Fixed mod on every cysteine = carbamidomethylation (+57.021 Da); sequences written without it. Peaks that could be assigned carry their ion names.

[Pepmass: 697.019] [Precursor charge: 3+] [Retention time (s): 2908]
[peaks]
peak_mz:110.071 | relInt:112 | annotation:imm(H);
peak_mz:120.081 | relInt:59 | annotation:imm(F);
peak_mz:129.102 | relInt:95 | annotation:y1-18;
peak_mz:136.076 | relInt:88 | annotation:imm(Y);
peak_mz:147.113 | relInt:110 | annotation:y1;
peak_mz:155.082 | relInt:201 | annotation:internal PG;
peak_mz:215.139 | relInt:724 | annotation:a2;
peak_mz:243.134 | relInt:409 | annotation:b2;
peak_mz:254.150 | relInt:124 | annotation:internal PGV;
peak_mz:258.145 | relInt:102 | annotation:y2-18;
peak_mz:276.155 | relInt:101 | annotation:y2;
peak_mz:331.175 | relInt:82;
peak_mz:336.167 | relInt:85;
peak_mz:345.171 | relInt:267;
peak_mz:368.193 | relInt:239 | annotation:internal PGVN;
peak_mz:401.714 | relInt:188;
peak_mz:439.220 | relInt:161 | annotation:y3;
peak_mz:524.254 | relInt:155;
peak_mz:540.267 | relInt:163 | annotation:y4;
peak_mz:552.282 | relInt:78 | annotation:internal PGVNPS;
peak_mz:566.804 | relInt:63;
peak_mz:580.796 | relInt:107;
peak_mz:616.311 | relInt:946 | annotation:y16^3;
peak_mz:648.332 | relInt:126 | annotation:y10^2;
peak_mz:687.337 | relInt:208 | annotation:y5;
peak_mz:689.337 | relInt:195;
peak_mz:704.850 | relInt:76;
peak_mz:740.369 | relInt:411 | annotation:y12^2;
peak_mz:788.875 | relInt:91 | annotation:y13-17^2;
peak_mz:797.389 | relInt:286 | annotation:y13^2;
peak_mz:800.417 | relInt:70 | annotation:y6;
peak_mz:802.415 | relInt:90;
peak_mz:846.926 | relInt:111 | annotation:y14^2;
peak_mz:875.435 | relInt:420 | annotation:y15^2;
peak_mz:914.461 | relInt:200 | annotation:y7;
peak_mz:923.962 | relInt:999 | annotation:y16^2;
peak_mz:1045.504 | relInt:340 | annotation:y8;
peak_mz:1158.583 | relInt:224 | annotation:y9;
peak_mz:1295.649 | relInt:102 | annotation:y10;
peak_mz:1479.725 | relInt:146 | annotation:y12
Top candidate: LEPGVNPSHLMNLFTYEK (confidence 99%)
Modifications: none | Matched intensity: 85% | Measured neutral mass: 2088.035 Da | Order not fixed by the main ion series: L1-E2, P7-S8

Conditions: Experimental condition: run type: standard. Fragmented using HCD. Source: synthetic peptides.